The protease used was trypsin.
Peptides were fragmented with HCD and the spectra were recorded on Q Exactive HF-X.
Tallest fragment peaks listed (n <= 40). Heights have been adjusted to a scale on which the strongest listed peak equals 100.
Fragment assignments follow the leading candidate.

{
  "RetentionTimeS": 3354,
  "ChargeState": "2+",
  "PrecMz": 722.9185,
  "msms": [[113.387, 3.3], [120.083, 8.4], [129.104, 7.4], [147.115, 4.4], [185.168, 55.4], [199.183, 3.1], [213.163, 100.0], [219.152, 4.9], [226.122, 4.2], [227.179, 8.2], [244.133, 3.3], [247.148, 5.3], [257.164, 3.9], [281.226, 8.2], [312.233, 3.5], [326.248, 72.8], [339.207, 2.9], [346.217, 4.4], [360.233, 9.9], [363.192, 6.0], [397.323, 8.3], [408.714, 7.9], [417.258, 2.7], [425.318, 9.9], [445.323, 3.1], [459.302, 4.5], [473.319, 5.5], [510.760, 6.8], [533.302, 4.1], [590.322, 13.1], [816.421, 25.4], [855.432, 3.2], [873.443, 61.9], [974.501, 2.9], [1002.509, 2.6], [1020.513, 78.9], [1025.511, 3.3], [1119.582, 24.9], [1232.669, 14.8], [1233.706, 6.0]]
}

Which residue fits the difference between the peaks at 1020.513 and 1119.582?
Between the peaks lies a gap of 99.069, matching valine (V), for which the residue mass is 99.068.

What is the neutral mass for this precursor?
1443.822 Da, where the mass equals 2 times (m/z − 1.00728).

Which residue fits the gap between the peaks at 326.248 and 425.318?
The spacing of 99.070 matches valine (V), whose residue mass is 99.068.

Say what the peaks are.
y1 147.115
y3 363.192
y5 533.302
y6 590.322
y8 816.421
y8^2 408.714
y9 873.443
y10 1020.513
y10^2 510.760
y11 1119.582
y12 1232.669
b2 213.163
b3 326.248
b4 425.318
y1-18 129.104
y9-18 855.432
y10-18 1002.509
a2 185.168
a4 397.323
int. LL-28 199.183
int. VF-28 219.152
int. LL 227.179
int. VF 247.148
int. LVF 360.233
int. LVFG 417.258
int. LLVF 473.319
imm. F 120.083

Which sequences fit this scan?
VLLVFGPEGGLSEK
Estimated confidence: 99%